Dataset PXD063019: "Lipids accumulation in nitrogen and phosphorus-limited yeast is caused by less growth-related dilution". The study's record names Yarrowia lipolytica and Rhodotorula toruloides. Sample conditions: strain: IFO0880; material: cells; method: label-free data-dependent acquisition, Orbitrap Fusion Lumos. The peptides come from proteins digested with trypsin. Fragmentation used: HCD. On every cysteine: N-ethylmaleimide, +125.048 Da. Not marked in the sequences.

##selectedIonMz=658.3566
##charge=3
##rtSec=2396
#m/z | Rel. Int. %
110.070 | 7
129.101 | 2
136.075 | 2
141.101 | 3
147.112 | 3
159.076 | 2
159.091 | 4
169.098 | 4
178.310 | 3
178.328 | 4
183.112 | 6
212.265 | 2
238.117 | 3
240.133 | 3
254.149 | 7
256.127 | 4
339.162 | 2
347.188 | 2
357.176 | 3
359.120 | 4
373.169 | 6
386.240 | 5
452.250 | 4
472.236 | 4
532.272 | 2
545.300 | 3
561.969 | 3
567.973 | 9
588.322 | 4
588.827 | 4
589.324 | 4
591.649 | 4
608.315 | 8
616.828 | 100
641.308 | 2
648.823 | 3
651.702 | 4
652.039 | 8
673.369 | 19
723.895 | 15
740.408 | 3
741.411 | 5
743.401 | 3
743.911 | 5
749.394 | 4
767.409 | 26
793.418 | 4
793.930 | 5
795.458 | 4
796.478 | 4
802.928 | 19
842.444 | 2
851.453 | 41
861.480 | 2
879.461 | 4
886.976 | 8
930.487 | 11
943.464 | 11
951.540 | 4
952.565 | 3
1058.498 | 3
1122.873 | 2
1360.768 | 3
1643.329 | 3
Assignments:
| m/z | ion |
|---|---|
| 740.408 | y(7) |
| 616.828 | y(12)++ |
| 673.369 | y(13)++ +L |
| 723.895 | y(14)++ +T |
| 767.409 | y(15)++ +S |
| 802.928 | y(16)++ +A |
| 567.973 | y(17)+++ +P |
| 886.976 | y(18)++ +A |
| 591.649 | y(18)+++ |
| 930.487 | y(19)++ +S |
| 741.411 | b(8) |
| 851.453 | b(18)++ |
| 608.315 | y(12)-NH3++ |
| 793.930 | y(16)-H2O++ |
| 183.112 | b(2)-H2O |
| 254.149 | b(3)-H2O |
| 842.444 | b(18)-H2O++ |
| 141.101 | internal AP-CO |
| 159.076 | internal SA |
| 169.098 | internal AP |
| 238.117 | internal SAP-H2O |
| 240.133 | internal APA |
| 256.127 | internal SAP |
| 357.176 | internal PAST |
Peptide candidates:
  LSAPASTLPPSNPGSPARPR, probability 0.90
Mods: none; Molecular formula: C85H141N27O27; Calculated monoisotopic mass: 1972.0490 Da; Error: -0.5 ppm; Bonds covered: 10 of 19; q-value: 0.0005